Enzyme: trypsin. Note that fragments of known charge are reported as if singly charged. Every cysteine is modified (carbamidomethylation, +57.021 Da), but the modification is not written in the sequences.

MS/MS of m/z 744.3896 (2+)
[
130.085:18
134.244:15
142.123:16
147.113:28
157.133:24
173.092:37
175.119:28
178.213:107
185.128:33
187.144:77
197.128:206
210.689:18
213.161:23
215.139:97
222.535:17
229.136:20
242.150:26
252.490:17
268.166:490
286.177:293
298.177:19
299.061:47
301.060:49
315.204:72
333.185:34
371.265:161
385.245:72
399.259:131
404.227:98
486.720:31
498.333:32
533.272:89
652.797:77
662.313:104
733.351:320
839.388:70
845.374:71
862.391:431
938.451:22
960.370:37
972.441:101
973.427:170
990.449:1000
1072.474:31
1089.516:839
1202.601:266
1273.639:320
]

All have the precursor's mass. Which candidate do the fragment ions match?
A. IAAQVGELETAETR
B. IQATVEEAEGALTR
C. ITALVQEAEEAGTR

C (ITALVQEAEEAGTR). Count of matched b and y ions: 2 for A, 2 for B and 15 for C.

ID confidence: 99%
Ions assigned:
175.12 y1
333.19 y3
404.23 y4
533.27 y5
662.31 y6
733.35 y7
862.39 y8
990.45 y9
1089.52 y10
1202.60 y11
1273.64 y12
215.14 b2
286.18 b3
399.26 b4
498.33 b5
845.37 y8-NH3
972.44 y9-H2O
973.43 y9-NH3
486.72 y9-H2O²⁺
1072.47 y10-NH3
197.13 b2-H2O
268.17 b3-H2O
187.14 a2
371.27 a4
157.13 internal-AL-CO
173.09 internal-TA
185.13 internal-AL
213.16 internal-LV
385.25 internal-TALV